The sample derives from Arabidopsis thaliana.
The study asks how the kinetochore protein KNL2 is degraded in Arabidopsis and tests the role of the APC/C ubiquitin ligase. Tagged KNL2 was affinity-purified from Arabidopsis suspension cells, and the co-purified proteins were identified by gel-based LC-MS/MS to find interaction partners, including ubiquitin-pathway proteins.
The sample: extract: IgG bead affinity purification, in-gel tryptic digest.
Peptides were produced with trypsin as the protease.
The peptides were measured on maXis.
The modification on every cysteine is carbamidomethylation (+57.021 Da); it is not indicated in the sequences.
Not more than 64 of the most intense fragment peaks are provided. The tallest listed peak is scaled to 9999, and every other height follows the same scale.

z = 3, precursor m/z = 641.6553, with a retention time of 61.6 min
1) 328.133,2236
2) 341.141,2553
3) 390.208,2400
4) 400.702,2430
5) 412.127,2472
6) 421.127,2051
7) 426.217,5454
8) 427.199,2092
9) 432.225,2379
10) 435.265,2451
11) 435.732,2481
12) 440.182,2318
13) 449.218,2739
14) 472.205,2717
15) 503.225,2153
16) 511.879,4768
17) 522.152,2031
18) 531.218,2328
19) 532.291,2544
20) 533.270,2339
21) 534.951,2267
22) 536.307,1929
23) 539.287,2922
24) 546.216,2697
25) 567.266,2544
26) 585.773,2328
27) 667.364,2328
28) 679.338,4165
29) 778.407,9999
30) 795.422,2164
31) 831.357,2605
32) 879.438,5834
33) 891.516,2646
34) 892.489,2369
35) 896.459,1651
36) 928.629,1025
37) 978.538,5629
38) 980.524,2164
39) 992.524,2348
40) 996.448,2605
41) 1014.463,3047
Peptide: MADITQEGVSLVEDIFR
Match probability: 0.90
Molecular formula: C83H135N21O29S
Calculated mass: 1921.9455 Da
Error: -0.8 ppm
Matched intensity: 22%
Backbone bonds with an ion: 4 of 16
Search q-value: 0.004
Neutral mass: 1921.944 Da
Peak assignments: [(778.407, "y6+"), (679.338, "y5+"), (1014.463, "b10-H2O+"), (532.291, "y4-H2O+"), (435.265, "y3+"), (533.270, "y4-NH3+"), (896.459, "y16++")]